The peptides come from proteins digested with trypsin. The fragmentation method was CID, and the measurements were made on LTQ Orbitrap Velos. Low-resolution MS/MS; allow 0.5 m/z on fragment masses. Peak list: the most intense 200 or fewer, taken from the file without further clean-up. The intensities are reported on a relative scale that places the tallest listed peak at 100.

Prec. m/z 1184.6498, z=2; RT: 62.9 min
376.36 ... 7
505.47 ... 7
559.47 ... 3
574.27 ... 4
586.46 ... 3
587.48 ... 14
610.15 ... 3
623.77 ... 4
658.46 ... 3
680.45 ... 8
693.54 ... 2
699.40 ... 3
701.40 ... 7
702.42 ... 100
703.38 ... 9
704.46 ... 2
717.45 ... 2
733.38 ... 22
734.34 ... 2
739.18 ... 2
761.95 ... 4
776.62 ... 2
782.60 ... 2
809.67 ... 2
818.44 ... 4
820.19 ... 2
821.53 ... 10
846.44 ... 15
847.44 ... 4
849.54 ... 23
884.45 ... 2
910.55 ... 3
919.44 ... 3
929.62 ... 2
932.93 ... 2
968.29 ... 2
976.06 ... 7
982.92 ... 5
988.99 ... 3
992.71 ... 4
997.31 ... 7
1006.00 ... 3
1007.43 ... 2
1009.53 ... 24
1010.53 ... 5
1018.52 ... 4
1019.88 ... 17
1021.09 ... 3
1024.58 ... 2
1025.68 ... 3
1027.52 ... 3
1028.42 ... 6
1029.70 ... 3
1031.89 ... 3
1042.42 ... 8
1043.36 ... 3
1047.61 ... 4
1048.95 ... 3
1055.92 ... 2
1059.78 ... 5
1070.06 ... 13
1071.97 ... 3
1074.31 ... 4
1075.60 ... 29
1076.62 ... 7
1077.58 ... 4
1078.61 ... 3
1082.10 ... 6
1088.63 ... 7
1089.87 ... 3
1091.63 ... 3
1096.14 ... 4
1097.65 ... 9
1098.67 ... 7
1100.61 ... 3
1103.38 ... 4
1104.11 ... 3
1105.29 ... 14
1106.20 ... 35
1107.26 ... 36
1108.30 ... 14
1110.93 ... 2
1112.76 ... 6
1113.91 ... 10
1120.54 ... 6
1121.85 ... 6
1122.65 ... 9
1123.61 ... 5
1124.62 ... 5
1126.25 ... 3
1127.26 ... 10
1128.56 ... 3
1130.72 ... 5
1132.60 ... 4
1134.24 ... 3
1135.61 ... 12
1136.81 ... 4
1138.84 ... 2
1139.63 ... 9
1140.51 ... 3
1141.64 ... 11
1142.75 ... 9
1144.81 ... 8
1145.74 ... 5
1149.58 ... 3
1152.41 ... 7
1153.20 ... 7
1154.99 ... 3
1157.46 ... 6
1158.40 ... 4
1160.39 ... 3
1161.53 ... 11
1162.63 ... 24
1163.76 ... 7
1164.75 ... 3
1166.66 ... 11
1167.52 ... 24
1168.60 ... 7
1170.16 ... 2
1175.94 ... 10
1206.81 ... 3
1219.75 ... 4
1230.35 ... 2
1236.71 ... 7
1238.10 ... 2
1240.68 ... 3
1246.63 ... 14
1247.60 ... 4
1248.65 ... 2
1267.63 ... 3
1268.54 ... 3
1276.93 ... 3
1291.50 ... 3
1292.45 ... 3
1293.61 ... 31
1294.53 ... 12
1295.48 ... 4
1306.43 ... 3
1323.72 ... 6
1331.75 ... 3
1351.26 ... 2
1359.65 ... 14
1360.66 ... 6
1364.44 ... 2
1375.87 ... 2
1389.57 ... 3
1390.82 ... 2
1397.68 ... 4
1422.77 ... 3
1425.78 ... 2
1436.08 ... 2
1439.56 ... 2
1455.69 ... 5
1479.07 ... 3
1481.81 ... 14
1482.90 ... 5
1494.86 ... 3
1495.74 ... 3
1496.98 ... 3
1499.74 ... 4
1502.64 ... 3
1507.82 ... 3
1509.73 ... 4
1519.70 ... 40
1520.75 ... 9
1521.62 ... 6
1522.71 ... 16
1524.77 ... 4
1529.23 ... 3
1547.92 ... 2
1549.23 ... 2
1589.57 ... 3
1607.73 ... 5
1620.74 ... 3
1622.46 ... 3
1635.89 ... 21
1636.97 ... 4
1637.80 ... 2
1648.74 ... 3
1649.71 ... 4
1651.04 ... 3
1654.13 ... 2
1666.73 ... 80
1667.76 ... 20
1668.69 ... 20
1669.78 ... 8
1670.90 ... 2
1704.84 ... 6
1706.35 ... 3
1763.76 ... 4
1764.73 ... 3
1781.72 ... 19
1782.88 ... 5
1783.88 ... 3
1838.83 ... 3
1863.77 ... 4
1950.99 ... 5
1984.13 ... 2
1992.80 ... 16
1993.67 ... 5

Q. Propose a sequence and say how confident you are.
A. (tmt)-K(tmt)DFPEGNIYLC(nem)EK(tmt) (confidence 99%)

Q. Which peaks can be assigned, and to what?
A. 559.47 a1, 587.48 b1, 702.42 b2, 703.38 b2 iso1, 733.38 y3, 734.34 y3 iso1, 821.53 a3, 846.44 y4, 847.44 y4 iso1, 849.54 b3, 929.62 b4-17, 1009.53 y5, 1010.53 y5 iso1, 1047.61 a5, 1075.60 b5, 1076.62 b5 iso1, 1122.65 y6, 1123.61 y6 iso1, 1132.60 b6, 1175.94 p-18^2, 1236.71 y7, 1246.63 b7, 1247.60 b7 iso1, 1293.61 y8, 1294.53 y8 iso1, 1359.65 b8, 1360.66 b8 iso1, 1422.77 y9, 1519.70 y10, 1520.75 y10 iso1, 1522.71 b9, 1635.89 b10, 1636.97 b10 iso1, 1666.73 y11, 1667.76 y11 iso1, 1781.72 y12, 1782.88 y12 iso1

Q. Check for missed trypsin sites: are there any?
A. Missed cleavage count: 1; located after K1.

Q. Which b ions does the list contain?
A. b1, b2, b3, b5, b6, b7, b8, b9 and b10.